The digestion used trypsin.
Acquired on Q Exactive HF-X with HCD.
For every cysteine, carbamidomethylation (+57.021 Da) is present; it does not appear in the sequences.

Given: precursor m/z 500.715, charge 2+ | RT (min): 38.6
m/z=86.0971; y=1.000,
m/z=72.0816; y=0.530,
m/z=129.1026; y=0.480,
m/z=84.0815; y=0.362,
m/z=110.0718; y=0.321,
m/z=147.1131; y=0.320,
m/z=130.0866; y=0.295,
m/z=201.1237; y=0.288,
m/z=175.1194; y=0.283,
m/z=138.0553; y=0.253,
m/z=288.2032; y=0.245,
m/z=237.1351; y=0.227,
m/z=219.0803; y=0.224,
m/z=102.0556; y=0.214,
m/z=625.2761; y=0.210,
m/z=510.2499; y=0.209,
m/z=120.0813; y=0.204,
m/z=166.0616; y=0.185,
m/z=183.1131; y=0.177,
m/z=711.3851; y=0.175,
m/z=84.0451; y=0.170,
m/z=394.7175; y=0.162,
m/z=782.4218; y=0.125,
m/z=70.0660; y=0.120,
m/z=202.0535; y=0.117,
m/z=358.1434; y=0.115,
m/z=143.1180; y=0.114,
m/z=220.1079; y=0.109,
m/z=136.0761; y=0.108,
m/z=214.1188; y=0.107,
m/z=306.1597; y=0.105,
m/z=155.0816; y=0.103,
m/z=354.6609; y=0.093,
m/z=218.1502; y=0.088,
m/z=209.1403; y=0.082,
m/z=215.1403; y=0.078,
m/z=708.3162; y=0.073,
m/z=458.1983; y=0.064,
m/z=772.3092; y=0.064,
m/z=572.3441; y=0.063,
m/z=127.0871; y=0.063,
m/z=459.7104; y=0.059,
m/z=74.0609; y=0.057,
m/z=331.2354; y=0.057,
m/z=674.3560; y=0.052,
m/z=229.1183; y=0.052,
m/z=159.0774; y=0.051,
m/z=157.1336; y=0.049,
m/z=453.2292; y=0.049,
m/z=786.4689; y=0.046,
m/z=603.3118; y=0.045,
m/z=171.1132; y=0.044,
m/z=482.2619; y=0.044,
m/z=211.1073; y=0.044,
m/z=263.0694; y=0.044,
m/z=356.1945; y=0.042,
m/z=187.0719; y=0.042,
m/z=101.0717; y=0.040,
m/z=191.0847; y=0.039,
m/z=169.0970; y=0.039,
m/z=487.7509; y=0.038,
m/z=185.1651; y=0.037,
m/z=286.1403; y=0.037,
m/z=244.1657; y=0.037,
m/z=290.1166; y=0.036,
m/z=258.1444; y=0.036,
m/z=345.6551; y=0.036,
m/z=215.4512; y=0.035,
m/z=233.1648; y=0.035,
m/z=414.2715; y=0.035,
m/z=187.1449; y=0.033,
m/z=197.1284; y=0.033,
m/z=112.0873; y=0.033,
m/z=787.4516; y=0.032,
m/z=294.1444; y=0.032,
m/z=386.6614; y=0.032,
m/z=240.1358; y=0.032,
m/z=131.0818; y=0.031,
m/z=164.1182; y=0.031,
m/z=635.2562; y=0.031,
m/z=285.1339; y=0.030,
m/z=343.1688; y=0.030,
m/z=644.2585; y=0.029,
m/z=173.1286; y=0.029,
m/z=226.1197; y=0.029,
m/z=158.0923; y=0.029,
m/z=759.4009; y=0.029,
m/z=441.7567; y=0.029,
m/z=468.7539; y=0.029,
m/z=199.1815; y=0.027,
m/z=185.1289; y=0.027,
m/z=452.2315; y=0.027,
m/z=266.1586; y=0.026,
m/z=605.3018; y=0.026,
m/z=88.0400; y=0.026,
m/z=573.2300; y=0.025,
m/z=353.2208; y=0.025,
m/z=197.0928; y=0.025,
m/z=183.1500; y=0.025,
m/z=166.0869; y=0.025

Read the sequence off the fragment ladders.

Precursor m/z 500.715 at 2+ works out to 999.415 Da neutral mass.

For the y series, read from the C-terminus and start from water plus a proton (19.018):
y1 175.1194: +156.1016 = R
y2 306.1597: +131.0403 = M
y3 453.2292: +147.0695 = F
y4 510.2499: +57.0207 = G
y5 625.2761: +115.0262 = D
y6 772.3092: +147.0331 = M(+15.99)
Step from the last y ion to MH+: 228.11 = perhaps D + L/I, or E + V (order unknown)

These steps get as far as <gap 228.11>M[Oxidation]DGFMR, leaving the gaps open.

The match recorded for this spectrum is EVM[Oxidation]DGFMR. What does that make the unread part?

228.11 = EV (calculated 228.111)
The peptide's calculated mass is 999.415 Da.

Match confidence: 0.99
Fragment matches:
| m/z | ion |
|---|---|
| 72.0816 | V immonium |
| 84.0451 | E-H2O immonium |
| 88.0400 | D immonium |
| 102.0556 | a1 |
| 112.0873 | R-NH3 immonium |
| 120.0813 | F immonium |
| 158.0923 | y1-NH3 |
| 175.1194 | y1 |
| 201.1237 | a2 |
| 211.1073 | b2-H2O |
| 229.1183 | b2 |
| 306.1597 | y2 |
| 354.6609 | y6-CH4SO^2 |
| 358.1434 | b3-H2O |
| 386.6614 | y6^2 |
| 453.2292 | y3 |
| 510.2499 | y4 |
| 625.2761 | y5 |
| 708.3162 | y6-CH4SO |
| 772.3092 | y6 |